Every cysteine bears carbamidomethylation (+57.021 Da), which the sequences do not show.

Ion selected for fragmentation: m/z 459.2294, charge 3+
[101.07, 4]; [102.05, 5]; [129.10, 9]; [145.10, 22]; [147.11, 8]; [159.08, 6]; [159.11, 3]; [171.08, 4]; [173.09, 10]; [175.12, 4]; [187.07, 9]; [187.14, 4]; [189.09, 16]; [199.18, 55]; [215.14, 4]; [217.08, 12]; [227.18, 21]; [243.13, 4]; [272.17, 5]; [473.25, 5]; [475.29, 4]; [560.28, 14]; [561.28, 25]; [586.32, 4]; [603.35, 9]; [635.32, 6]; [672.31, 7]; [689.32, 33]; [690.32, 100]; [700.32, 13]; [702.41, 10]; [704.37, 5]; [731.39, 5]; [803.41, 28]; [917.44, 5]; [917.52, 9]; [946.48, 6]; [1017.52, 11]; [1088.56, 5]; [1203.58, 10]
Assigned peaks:
y1: 147.11
y6: 702.41
y8: 946.48
y9: 1017.52
y10: 1088.56
y11: 1203.58
b2: 173.09
y1-H2O: 129.10
a2: 145.10
immonium Q: 101.07
immonium E: 102.05
What it could be:
1. TADAADEQALKDK 0.99
Mass error: +2.7 ppm
Share of listed intensity explained: 19%
Cleavages seen: 6 of 12
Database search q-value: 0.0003
Residues the ladder does not order: T1-A2, D6-E7, Q8-D12

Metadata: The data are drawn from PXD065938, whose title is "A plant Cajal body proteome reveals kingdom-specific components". Species sampled: Nicotiana benthamiana. Recorded for this sample: material: leaf nuclear fractions and isolated Cajal bodies; extract: fluorescence-activated sorted nuclei and particles, crosslink reversed; method: label-free, Orbitrap Exploris 480, top20 HCD; pooled peak list. Digestion: trypsin. Where isotope peaks gave a fragment's charge, it was converted to its singly charged m/z.